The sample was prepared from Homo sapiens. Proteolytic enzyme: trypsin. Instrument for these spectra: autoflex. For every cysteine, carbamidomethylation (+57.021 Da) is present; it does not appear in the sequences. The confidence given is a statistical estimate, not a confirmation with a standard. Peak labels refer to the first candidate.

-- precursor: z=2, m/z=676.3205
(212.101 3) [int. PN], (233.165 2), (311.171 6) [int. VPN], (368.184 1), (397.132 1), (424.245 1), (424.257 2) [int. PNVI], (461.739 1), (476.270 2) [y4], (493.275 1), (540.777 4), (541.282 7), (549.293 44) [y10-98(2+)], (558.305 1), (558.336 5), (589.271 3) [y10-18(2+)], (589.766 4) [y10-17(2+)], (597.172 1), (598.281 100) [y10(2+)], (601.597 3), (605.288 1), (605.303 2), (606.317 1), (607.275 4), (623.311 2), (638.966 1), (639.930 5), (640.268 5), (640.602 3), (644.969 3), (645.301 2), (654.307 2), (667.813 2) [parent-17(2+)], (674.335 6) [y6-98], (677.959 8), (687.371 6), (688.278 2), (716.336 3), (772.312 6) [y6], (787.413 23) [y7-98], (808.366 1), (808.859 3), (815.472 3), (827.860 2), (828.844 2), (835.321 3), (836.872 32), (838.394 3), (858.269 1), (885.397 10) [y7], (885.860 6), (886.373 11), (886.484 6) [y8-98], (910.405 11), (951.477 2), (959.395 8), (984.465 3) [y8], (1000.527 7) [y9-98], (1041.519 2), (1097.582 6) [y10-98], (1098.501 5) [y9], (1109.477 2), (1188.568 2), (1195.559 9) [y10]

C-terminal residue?
That is lysine (K).

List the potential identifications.
1) GVPNVIS(ph)EDTLK (98%)

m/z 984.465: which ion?
Peak at m/z 984.465, assigned y8: the last 8 residues (VISEDTLK), charge 1+.

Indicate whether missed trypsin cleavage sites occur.
None.